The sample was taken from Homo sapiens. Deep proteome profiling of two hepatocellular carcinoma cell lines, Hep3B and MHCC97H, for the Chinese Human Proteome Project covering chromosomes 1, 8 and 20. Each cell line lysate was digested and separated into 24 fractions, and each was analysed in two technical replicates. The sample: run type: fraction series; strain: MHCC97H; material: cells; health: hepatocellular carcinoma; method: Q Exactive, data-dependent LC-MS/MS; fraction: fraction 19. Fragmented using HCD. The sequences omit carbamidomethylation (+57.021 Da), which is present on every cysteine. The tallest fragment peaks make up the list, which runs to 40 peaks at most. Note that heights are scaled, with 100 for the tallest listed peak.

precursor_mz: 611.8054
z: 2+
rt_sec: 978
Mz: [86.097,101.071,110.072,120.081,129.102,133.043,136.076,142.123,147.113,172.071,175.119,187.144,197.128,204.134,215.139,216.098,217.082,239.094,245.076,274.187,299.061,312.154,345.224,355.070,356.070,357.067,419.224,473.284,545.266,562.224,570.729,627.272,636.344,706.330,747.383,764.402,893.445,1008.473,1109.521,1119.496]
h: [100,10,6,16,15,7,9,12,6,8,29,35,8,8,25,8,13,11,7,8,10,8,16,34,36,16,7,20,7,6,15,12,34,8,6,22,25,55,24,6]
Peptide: LTDEQYQAVR
Chance of being right: 99%
Molecular formula: C52H83N15O19 | Calculated mass: 1221.5990 Da | Error: -2.2 ppm | Share of listed intensity explained: 64% | Source protein: Apoptosis-associated speck-like protein containing a CARD (PYCARD, Q9ULZ3) | Location: 141-150 | Species: Homo sapiens | Residues whose order the peaks leave open: none
Labelled peaks: L/I immonium at 86.097, Q immonium at 101.071, Y immonium at 136.076, y1 at 175.119, a2 at 187.144, b2-H2O at 197.128, b2 at 215.139, internal-TD at 217.082, internal-DE at 245.076, y2 at 274.187, b3-H2O at 312.154, y3 at 345.224, y4 at 473.284, y5 at 636.344, y6-NH3 at 747.383, y6 at 764.402, y7 at 893.445, y8 at 1008.473, y9 at 1109.521